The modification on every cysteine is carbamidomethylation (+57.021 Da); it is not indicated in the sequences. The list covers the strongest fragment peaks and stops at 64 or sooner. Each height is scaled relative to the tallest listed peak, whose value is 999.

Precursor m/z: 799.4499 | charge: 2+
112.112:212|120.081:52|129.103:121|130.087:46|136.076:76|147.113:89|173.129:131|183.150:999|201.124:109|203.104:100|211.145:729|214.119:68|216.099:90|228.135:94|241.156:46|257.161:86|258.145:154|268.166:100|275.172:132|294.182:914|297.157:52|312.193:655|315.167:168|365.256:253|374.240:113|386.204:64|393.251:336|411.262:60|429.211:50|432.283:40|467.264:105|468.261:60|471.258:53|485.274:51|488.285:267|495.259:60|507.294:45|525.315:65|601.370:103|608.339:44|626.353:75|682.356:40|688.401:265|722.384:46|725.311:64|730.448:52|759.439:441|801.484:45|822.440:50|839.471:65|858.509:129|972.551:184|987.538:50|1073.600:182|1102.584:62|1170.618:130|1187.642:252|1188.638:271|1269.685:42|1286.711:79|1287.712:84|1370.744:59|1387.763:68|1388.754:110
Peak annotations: 147.113 [y(1) +K]; 374.240 [y(3) +IN]; 858.509 [y(7)]; 972.551 [y(8) +N]; 1370.744 [y(11) +RLE]; 228.135 [b(2) +LN]; 626.353 [b(5) +RLE]; 129.103 [y(1)-H2O]; 130.087 [y(1)-NH3]; 485.274 [y(4)-H2O]; 722.384 [b(6)-H2O]
Putative IDs:
1) LNRLENLLEEINK: 0.90
Chemical formula: C69H120N20O23 | Theoretical neutral mass: 1596.8835 Da | Precursor mass error: +1.1 ppm | Bonds covered: 5 of 12 | Stretches of unproven order: L1-N2, R3-E5, L7-E10, I11-N12

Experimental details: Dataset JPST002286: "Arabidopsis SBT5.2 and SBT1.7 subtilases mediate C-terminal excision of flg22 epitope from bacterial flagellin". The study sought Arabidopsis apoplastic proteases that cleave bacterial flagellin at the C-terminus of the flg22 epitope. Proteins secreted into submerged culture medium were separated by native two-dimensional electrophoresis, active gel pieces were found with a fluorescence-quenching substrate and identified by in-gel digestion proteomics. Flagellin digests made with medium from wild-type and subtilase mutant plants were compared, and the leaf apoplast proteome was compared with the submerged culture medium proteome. Sample conditions: organism: Arabidopsis thaliana; strain: Columbia; material: submerged culture medium; genotype: wild type; medium: B5 liquid medium with 1% sucrose; extract: Lys-C/trypsin digest. Digestion enzyme: trypsin. Spectra were recorded on Q Exactive using HCD fragmentation.